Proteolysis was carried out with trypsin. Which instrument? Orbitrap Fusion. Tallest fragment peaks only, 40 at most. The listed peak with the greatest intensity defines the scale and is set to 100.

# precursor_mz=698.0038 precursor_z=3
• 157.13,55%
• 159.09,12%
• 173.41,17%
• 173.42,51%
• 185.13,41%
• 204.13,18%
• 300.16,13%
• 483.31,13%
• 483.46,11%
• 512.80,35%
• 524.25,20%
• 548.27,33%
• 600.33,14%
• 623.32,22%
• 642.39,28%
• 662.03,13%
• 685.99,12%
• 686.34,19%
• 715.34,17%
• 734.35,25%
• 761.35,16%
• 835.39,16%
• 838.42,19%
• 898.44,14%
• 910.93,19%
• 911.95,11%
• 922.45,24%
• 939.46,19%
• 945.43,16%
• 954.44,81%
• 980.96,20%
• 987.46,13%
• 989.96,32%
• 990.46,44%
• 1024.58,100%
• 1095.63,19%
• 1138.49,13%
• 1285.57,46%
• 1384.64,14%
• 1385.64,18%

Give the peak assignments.
204.13 → y2 +GK
548.27 → y5 +TQD
734.35 → y6 +W
835.39 → y7 +T
1138.49 → y10 +DTS
1285.57 → y11 +F
1384.64 → y12 +V
761.35 → y13++ +H
910.93 → y16++ +GEL
954.44 → y17++ +S
989.96 → y18++ +A
185.13 → b2 +LA
945.43 → y17-H2O++
980.96 → y18-H2O++
157.13 → a2
300.16 → GEL internal
159.09 → immonium W
990.46 → y18++ isotope
1385.64 → y12 isotope

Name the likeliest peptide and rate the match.
LASGELHVFDTSTWTQDGK (0.99)

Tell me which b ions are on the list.
b2.